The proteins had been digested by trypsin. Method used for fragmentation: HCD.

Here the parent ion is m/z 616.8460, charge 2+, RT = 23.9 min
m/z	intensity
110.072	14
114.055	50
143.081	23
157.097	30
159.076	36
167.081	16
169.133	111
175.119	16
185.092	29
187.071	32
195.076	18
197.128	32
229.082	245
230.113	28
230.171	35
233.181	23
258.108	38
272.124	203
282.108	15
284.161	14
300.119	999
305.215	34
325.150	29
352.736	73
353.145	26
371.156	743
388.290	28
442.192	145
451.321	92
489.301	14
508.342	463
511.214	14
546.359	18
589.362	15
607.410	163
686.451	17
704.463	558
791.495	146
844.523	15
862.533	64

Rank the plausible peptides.
1) (+42.01)-ADAAASPVGK(+304.21) | 0.99

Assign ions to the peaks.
[(451.321, "y1"), (508.342, "y2"), (607.410, "y3"), (704.463, "y4"), (791.495, "y5"), (862.533, "y6"), (114.055, "b1"), (229.082, "b2"), (300.119, "b3"), (371.156, "b4"), (442.192, "b5"), (686.451, "y4-H2O"), (844.523, "y6-H2O"), (282.108, "b3-H2O"), (353.145, "b4-H2O"), (511.214, "b6-H2O"), (272.124, "a3"), (143.081, "int(AA)"), (157.097, "int(VG)"), (159.076, "int(AS)"), (167.081, "int(SP-H2O)"), (169.133, "int(PV-CO)"), (185.092, "int(SP)"), (187.071, "int(DA)"), (197.128, "int(PV)"), (230.113, "int(AAS)"), (258.108, "int(DAA)"), (284.161, "int(SPV)"), (305.215, "cleaved tag")]

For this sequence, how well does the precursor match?
The m/z calculates to 616.8439, so the error is +3.4 ppm.